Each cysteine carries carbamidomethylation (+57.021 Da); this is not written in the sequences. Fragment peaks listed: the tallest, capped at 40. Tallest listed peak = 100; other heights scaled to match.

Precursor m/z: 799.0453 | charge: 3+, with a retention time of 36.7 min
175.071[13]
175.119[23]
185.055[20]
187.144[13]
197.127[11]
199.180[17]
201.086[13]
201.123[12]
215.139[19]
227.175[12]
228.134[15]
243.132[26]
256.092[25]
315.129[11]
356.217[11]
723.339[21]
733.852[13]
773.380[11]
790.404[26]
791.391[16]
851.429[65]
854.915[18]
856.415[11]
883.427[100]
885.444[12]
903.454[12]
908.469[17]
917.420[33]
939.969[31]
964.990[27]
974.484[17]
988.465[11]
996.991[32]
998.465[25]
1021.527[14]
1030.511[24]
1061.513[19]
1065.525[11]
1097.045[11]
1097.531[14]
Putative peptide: DSAENLGELLM[+15.9949]GDRIENSPYR
P(correct): 0.90
Formula: C99H159N29O38S
Theoretical neutral mass: 2394.1122 Da
Error: +0.8 ppm
Matched intensity: 67%
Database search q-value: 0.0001
Peak labels: 175.071: a2; 175.119: y1; 185.055: b2-H2O; 199.180: internal-LL-CO; 201.086: internal-AE; 215.139: internal-EL-CO; 227.175: internal-LL; 228.134: internal-NL; 243.132: internal-EL; 256.092: b3-H2O; 315.129: internal-AEN; 356.217: internal-ELL; 733.852: y12^2+; 790.404: y13^2+; 851.429: y15-CH4SO^2+; 854.915: y14^2+; 883.427: y15^2+; 939.969: y16^2+; 964.990: y17-CH4SO^2+; 988.465: y17-NH3^2+; 996.991: y17^2+; 1061.513: y18^2+; 1097.045: y19^2+

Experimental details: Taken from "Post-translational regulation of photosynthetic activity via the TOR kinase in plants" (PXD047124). Sample from Nicotiana benthamiana. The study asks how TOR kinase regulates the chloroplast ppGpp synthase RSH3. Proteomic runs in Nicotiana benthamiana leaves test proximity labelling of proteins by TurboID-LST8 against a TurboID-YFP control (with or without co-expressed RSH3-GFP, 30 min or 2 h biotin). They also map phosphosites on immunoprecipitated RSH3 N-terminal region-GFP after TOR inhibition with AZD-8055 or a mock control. The peptides come from proteins digested with trypsin. Note that the data were acquired on Q Exactive with HCD fragmentation.